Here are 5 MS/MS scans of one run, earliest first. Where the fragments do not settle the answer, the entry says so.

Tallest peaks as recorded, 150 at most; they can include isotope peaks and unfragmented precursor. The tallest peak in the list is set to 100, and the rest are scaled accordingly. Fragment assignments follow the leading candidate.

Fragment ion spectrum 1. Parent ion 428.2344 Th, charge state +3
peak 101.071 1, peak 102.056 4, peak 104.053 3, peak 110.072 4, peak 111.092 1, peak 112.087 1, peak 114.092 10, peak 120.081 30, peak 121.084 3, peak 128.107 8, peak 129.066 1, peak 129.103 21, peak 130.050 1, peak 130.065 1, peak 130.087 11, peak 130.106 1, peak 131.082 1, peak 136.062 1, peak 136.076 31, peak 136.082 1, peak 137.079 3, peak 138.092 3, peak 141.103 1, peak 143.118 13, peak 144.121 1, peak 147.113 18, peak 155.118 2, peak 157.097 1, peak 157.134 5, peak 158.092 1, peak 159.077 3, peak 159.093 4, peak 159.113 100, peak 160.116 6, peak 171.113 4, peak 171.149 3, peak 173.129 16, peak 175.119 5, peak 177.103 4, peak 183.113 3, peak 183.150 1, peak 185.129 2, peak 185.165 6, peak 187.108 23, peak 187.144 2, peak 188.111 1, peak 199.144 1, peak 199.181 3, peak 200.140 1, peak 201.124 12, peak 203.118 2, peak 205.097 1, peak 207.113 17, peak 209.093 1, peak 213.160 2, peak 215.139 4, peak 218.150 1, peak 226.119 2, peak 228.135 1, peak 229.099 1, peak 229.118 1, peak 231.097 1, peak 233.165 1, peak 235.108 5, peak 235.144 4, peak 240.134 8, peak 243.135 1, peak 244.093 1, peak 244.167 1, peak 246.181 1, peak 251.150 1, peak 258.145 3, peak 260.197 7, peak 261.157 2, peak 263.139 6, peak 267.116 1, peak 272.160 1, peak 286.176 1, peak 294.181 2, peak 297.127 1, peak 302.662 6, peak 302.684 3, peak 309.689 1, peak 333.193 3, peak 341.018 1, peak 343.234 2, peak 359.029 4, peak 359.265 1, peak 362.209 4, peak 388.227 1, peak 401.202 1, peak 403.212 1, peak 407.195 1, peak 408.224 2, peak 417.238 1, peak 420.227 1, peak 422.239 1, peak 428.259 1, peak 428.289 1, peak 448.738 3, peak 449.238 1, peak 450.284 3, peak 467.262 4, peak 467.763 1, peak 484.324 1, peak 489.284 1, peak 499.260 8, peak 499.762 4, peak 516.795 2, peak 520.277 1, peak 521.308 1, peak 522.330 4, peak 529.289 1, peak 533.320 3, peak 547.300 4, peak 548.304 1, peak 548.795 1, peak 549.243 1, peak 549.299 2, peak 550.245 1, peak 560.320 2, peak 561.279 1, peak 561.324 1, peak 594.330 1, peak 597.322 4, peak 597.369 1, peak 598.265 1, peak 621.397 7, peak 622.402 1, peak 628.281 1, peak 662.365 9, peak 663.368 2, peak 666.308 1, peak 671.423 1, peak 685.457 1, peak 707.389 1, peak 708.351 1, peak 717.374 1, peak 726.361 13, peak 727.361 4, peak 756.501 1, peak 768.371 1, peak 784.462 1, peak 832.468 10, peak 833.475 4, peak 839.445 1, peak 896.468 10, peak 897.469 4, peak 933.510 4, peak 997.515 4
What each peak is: no ion series assigned
Ranking: none found

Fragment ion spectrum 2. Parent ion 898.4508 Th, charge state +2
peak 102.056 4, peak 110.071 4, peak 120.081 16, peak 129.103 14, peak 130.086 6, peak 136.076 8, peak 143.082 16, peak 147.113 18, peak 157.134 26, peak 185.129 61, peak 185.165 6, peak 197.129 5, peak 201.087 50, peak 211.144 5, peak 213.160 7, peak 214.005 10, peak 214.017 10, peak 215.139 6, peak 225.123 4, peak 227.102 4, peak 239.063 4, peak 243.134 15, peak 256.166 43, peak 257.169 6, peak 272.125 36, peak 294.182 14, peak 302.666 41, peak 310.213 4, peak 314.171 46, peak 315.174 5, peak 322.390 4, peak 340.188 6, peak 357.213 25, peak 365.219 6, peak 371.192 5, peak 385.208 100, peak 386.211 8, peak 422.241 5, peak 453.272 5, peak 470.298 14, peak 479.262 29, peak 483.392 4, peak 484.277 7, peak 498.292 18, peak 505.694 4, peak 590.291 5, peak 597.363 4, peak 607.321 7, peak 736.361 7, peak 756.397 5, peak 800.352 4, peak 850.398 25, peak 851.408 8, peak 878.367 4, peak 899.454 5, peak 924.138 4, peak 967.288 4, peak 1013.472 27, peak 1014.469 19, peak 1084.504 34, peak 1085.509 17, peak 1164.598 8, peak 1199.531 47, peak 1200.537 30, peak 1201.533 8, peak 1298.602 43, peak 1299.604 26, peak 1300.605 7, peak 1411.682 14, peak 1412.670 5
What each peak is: no ion series assigned
Ranking: unidentified

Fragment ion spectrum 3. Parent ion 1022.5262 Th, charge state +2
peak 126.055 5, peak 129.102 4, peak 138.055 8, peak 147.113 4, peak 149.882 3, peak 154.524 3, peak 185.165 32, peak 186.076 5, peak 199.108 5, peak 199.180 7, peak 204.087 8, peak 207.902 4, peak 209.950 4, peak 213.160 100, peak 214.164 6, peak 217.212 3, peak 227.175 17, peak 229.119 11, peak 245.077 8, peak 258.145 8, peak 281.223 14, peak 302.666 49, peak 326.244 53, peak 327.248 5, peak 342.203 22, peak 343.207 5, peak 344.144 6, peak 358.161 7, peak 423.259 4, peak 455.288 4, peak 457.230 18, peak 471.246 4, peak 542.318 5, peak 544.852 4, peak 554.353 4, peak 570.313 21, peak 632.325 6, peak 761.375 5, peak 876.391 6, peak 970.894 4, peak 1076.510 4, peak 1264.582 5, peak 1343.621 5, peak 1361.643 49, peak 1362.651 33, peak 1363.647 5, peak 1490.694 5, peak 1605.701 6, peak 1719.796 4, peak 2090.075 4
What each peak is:
147.113,y1
632.325,y5
761.375,y6
876.391,y7
1076.510,y9
1264.582,y11
1361.643,y12
1490.694,y13
1605.701,y14
213.160,b2
326.244,b3
554.353,b5
129.102,y1-H2O
258.145,y2-H2O
1343.621,y12-H2O
185.165,a2
199.108,internal PT
199.180,internal LI-CO
227.175,internal LI
229.119,internal LD
245.077,internal DE
342.203,internal ILD
358.161,internal LDE
455.288,internal LILD
471.246,internal ILDE
214.164,b2 M+1
327.248,b3 M+1
343.207,internal ILD M+1
1362.651,y12 M+1
1363.647,y12 M+2
Ranking:
- VLILDEPTSSLDEQEVQ[Deamidated]K (tentative)
- VLILDEPTSSLDEQ[Deamidated]EVQK (tentative)
Too few site-determining ions to place the modification firmly.

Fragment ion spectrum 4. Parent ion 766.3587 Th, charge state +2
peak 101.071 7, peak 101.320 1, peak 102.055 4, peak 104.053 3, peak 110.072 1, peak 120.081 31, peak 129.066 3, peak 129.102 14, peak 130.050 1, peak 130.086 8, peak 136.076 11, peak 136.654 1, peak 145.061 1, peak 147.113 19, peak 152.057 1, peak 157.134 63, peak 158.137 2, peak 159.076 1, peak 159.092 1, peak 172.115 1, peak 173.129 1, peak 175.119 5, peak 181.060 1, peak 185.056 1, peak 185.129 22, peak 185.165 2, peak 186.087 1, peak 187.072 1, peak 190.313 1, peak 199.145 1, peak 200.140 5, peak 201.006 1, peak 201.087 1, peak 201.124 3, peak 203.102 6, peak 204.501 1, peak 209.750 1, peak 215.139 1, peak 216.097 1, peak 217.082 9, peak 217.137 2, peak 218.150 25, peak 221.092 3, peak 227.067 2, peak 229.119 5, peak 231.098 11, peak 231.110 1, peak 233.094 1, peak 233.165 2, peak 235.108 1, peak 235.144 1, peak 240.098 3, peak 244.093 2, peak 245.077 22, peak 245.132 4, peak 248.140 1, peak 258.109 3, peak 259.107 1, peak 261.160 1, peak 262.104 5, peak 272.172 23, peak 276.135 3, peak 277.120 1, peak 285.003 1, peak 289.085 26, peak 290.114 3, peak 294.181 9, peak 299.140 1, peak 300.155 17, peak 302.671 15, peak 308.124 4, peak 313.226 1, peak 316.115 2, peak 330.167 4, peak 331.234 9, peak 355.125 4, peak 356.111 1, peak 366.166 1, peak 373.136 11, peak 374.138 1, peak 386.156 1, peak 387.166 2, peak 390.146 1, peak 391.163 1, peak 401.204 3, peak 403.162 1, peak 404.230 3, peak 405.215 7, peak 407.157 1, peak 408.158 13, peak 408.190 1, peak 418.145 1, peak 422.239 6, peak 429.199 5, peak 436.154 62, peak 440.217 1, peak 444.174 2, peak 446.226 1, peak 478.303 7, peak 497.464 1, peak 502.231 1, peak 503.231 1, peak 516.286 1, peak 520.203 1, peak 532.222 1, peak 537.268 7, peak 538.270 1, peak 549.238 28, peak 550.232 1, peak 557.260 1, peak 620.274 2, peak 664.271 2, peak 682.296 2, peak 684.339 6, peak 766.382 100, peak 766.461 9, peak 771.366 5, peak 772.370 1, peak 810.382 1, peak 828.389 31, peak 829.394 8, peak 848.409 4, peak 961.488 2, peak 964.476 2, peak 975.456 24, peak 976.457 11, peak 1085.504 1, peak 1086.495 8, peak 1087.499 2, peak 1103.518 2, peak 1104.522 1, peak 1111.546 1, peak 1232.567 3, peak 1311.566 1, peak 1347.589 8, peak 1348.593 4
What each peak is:
147.113,y1
294.181,y2
422.239,y3
537.268,y4
684.339,y5
771.366,y6
828.389,y7
975.456,y8
1103.518,y9
1232.567,y10
1347.589,y11
185.129,b2
300.155,b3
429.199,b4
557.260,b5
129.102,y1-H2O
130.086,y1-NH3
404.230,y3-H2O
405.215,y3-NH3
810.382,y7-H2O
1085.504,y9-H2O
1086.495,y9-NH3
157.134,a2
401.204,a4
355.125,internal DEQ-H2O
373.136,internal DEQ
391.163,internal FDQ
407.157,internal GSFD
520.203,internal DEQF
101.071,immonium Q
102.055,immonium E
120.081,immonium F
158.137,a2 M+1
374.138,internal DEQ M+1
538.270,y4 M+1
772.370,y6 M+1
829.394,y7 M+1
976.457,y8 M+1
1087.499,y9-NH3 M+1
1104.522,y9 M+1
1348.593,y11 M+1
Ranking:
- AIDEQFGSFDQFK (leaning)

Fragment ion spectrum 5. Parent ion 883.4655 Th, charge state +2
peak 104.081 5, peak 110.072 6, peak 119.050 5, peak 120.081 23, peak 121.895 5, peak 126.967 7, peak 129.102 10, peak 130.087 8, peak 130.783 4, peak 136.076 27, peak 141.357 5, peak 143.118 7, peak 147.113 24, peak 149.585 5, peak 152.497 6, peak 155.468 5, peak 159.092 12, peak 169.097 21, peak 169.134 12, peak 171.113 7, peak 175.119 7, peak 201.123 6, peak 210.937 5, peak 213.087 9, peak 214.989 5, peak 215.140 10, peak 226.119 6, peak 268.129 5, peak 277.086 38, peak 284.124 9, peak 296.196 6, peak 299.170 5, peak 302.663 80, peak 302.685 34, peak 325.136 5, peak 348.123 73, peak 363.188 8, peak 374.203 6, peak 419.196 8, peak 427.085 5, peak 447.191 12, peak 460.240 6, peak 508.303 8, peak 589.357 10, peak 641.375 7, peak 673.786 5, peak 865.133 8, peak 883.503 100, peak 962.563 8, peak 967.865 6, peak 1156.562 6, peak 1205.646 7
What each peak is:
147.113,y1
363.188,y3
589.357,y5
962.563,y8
1205.646,y10
277.086,b2
348.123,b3
447.191,b4
129.102,y1-H2O
130.087,y1-NH3
213.087,b2-CH4SO
284.124,b3-CH4SO
419.196,a4
136.076,immonium Y
Ranking:
- M[Oxidation]EAVLENPYILLTDK at M+1 (confident)
Modified residues: oxidation on M1

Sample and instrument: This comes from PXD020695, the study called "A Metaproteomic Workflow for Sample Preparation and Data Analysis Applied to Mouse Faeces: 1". The sample: organism: mouse gut metagenome; material: faeces. Peptides were produced with trypsin as the protease. The instrument in this experiment was Q Exactive HF; ions were fragmented by HCD.